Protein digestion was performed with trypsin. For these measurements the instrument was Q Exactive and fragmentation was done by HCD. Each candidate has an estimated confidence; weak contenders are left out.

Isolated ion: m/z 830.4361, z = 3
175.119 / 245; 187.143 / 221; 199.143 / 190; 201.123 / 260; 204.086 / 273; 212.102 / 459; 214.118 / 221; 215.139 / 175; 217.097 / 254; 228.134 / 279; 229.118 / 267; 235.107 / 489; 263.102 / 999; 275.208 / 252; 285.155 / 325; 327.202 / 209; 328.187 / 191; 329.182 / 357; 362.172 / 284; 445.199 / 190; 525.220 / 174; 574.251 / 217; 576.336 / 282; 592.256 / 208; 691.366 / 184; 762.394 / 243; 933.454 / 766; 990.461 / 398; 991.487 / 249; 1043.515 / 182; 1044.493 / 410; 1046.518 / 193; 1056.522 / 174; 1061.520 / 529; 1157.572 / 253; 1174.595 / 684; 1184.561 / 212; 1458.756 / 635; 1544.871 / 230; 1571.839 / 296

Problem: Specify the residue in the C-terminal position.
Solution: Residue: lysine (K).

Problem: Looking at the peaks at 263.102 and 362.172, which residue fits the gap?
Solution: gap=99.070; residue=valine (V); residue mass=99.068

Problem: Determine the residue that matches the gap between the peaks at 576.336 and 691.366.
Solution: That is a gap of 115.030, so it matches aspartate (D) (residue mass 115.027).

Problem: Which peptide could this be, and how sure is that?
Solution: FDVETINVLGNIIQGNADSVDKK (0.99)

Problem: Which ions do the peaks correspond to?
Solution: b2 (263.102), y9 (933.454), y11 (1174.595), y14 (1458.756), y10 (1061.520), a2 (235.107), y10-NH3 (1044.493), int. TIN (329.182), int. LGN (285.155), y15 (1571.839), b3 (362.172), y5 (576.336), int. IN (228.134), int. VE (229.118), int. VE-CO (201.123), y11-NH3 (1157.572), y2 (275.208), y7 (762.394), int. NV (214.118), int. TI-CO (187.143), b5-H2O (574.251), int. INV (327.202), b5 (592.256), y6 (691.366), y10-H2O (1043.515), int. TI (215.139)

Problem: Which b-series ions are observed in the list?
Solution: b2, b3 and b5.